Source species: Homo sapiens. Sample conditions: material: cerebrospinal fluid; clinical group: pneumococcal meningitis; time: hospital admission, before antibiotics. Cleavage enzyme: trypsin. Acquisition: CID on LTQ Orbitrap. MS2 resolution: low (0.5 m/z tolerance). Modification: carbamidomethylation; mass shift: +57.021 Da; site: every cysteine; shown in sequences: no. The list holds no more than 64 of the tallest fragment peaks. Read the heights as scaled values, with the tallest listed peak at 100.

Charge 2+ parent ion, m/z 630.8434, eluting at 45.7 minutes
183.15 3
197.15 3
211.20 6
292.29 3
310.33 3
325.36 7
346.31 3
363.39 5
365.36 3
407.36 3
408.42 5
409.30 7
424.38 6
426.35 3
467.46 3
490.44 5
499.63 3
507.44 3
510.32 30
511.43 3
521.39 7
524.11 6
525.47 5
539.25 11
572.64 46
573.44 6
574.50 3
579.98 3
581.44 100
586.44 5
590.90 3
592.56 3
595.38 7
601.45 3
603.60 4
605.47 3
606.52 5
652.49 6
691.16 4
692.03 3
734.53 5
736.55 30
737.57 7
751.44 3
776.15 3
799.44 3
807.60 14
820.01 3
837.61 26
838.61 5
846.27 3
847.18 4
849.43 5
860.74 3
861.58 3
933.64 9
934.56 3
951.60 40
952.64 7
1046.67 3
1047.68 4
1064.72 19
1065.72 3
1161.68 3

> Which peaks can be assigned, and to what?
363.39 [y3]; 510.32 [y4]; 736.55 [y6]; 837.61 [y7]; 951.60 [y8]; 1064.72 [y9]; 1161.68 [y10]; 581.44 [y10²⁺]; 197.15 [b2]; 310.33 [b3]; 424.38 [b4]; 525.47 [b5]; 346.31 [y3-NH3]; 605.47 [y5-H2O]; 933.64 [y8-H2O]; 1046.67 [y9-H2O]; 1047.68 [y9-NH3]; 572.64 [y10-H2O²⁺]; 292.29 [b3-H2O]; 407.36 [b4-NH3]; 507.44 [b5-H2O]; 734.53 [b7-NH3]; 511.43 [y4 isotope]; 737.57 [y6 isotope]; 838.61 [y7 isotope]; 952.64 [y8 isotope]; 1065.72 [y9 isotope]

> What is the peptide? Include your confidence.
VPLNTIIFMGR (99%)

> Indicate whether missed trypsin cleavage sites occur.
No missed sites.

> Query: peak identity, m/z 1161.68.
m/z 1161.68 is labelled y10, which refers to the last 10 residues (PLNTIIFMGR), charge 1+.

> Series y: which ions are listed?
y3, y4, y6, y7, y8, y9 and y10.